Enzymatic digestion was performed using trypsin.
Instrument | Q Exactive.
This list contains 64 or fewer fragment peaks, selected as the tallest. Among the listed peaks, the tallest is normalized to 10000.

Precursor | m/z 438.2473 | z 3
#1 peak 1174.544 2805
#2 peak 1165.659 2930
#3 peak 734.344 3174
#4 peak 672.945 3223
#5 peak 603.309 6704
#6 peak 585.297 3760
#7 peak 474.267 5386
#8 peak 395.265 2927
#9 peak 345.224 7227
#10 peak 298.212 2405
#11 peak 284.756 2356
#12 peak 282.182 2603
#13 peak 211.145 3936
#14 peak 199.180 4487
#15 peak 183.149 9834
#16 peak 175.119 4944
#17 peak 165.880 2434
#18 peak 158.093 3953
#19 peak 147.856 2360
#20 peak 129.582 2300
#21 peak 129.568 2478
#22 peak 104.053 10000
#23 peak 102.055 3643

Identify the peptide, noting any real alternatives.
#1 LLAPIAMEEGLR, 0.99

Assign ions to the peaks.
102.055 -> imm. E, 104.053 -> imm. M, 158.093 -> y1-NH3, 175.119 -> y1, 183.149 -> int(PI-CO), 199.180 -> a2, 211.145 -> int(PI), 282.182 -> int(LAP), 298.212 -> b3, 345.224 -> y3, 395.265 -> b4, 474.267 -> y4, 585.297 -> y5-H2O, 603.309 -> y5, 734.344 -> y6

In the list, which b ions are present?
b3 and b4.